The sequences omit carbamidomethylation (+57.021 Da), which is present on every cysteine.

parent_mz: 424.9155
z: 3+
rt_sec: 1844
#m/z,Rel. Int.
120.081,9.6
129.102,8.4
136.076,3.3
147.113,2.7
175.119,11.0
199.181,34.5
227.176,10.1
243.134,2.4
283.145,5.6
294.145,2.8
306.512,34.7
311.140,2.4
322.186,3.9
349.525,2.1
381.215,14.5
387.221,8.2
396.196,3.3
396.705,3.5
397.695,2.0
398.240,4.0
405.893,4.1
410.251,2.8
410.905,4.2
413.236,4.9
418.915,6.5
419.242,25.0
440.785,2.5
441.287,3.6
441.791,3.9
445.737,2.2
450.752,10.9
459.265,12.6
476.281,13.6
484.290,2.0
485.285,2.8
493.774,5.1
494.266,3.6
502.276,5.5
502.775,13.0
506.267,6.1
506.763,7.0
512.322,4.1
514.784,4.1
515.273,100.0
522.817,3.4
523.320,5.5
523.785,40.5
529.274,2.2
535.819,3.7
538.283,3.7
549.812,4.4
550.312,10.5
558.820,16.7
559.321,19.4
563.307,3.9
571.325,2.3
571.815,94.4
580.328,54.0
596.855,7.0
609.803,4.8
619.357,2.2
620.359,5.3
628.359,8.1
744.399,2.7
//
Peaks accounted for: 120.081 is immonium F | 175.119 is y1 | 199.181 is a2 | 227.176 is b2 | 243.134 is internal LE | 306.512 is y6(3+) | 322.186 is y2 | 349.525 is y7(3+) | 381.215 is y5(2+) | 387.221 is y8(3+) | 418.915 is p-H2O(3+) | 419.242 is p-NH3(3+) | 450.752 is y6-NH3(2+) | 459.265 is y6(2+) | 476.281 is b7(2+) | 512.322 is b4 | 514.784 is y7-H2O(2+) | 515.273 is y7-NH3(2+) | 523.785 is y7(2+) | 549.812 is b8(2+) | 571.325 is y8-H2O(2+) | 571.815 is y8-NH3(2+) | 580.328 is y8(2+) | 744.399 is y5-NH3
Matches: {"LLERPWRFR": "secure, 99%"}
Modifications: none

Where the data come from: The peptide ions were fragmented by HCD. Material: synthetic peptides.